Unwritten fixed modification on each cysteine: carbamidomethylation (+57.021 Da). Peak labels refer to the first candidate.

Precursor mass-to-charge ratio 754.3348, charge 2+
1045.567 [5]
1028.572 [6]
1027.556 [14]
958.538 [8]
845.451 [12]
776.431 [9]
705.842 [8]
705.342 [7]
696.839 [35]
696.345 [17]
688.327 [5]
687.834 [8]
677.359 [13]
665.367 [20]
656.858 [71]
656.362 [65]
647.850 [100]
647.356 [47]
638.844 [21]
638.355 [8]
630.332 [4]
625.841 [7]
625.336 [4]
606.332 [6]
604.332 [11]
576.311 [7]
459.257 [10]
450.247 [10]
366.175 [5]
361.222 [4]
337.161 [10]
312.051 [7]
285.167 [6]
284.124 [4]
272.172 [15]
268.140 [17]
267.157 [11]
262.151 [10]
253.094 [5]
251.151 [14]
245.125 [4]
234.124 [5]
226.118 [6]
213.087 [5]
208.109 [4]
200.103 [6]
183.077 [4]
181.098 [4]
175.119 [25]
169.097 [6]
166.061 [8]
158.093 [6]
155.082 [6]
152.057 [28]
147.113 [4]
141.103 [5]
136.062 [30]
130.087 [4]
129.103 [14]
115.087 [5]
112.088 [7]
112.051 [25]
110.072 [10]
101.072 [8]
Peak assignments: {"175.119": "y1", "262.151": "y2", "361.222": "y3", "576.311": "y5", "677.359": "y6", "776.431": "y7", "285.167": "b2", "158.093": "y1-NH3", "245.125": "y2-NH3", "845.451": "y8-H3PO4", "958.538": "y9-H3PO4", "267.157": "b2-H2O", "268.140": "b2-NH3", "101.072": "a1", "705.342": "precursor-H3PO4^2", "112.088": "imm. R-NH3", "705.842": "precursor-H3PO4^2 13C"}
Matches:
1) QRS[Phospho]LS[Phospho]VTSQVSR (confidence 98%)
Modified residues: phosphorylation on S3 and phosphorylation on S5
Molecular formula: C54H100N20O26P2
Calculated monoisotopic mass: 1506.6593 Da
Intensity explained: 19%
Bonds covered: 7 of 11
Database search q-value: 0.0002

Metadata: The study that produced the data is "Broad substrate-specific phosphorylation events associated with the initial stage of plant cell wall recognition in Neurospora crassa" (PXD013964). Species: Neurospora crassa. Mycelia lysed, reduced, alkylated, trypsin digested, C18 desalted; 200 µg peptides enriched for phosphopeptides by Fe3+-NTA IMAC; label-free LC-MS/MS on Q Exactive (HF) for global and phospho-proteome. Proteins were cut into peptides with trypsin.